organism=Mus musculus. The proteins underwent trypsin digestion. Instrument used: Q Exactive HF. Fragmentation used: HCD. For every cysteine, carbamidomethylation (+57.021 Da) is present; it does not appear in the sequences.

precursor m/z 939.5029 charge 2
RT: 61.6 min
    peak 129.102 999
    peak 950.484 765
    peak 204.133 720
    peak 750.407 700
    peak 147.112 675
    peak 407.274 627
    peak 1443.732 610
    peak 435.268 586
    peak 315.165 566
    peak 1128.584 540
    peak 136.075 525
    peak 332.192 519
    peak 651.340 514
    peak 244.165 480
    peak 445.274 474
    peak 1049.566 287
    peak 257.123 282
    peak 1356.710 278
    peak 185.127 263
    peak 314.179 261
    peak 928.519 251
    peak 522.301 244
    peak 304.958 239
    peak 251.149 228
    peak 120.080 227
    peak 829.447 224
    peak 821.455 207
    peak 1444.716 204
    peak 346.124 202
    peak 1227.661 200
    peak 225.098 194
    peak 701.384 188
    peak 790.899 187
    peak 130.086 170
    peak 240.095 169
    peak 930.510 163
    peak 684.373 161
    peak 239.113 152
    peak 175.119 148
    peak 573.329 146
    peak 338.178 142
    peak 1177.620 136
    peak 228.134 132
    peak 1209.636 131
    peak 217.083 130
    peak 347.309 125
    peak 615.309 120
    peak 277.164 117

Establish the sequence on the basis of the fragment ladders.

Precursor m/z 939.5029, charge 2+, neutral mass 1876.991 Da.

y ladder, read from the C-terminal end, beginning with water plus a proton (19.018):
y1 147.112: +128.094 = K
y2 204.133: +57.021 = G
y3 332.192: +128.059 = Q
y4 445.274: +113.082 = L/I
y5 573.329: +128.055 = Q
y6 701.384: +128.055 = Q
y7 829.447: +128.063 = Q
y8 928.519: +99.072 = V
y10 1128.584: +200.065 = a gap (could be A + E, in either order)
y11 1227.661: +99.077 = V
y12 1356.710: +129.049 = E
y13 1443.732: +87.022 = S
Subtracting the last y ion from MH+: 434.27 = residues left unassigned

b series, N-terminal end first, starting from the mass of a proton (1.007):
b2 185.127: +184.120 = a gap (could be A + L/I, in either order)
b4 435.268: +250.141 = a gap (could be H + L/I, in either order)
b5 522.301: +87.033 = S
b6 651.340: +129.039 = E
b7 750.407: +99.067 = V
b8 821.455: +71.048 = A
b9 950.484: +129.029 = E
b10 1049.566: +99.082 = V
b11 1177.620: +128.054 = Q

So far the sequence reads <gap 184.120><gap 250.141>SEVAEVQQQLQGK, with masses in place of the unread parts. Leu and Ile weigh the same, so both are written L.

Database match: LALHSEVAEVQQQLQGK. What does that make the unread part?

184.120 Da is LA, whose residues add up to 184.121.
250.141 Da is LH, whose residues add up to 250.143.
Total: 1877.001 Da calculated, 1876.991 Da from the precursor.

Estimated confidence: firm
Peaks accounted for: 129.102 y1-H2O | 130.086 y1-NH3 | 147.112 y1 | 185.127 b2 | 204.133 y2 | 217.083 internal-SE | 225.098 internal-HS | 228.134 internal-VQ | 251.149 internal-LH | 257.123 internal-QQ | 314.179 y3-H2O | 315.165 y3-NH3 | 332.192 y3 | 338.178 internal-LHS | 407.274 a4 | 435.268 b4 | 445.274 y4 | 522.301 b5 | 573.329 y5 | 651.340 b6 | 684.373 y6-NH3 | 701.384 y6 | 750.407 b7 | 790.899 y14 2+ | 821.455 b8 | 829.447 y7 | 928.519 y8 | 930.510 precursor-H2O 2+ | 950.484 b9 | 1049.566 b10 | 1128.584 y10 | 1177.620 b11 | 1209.636 y11-H2O | 1227.661 y11 | 1356.710 y12 | 1443.732 y13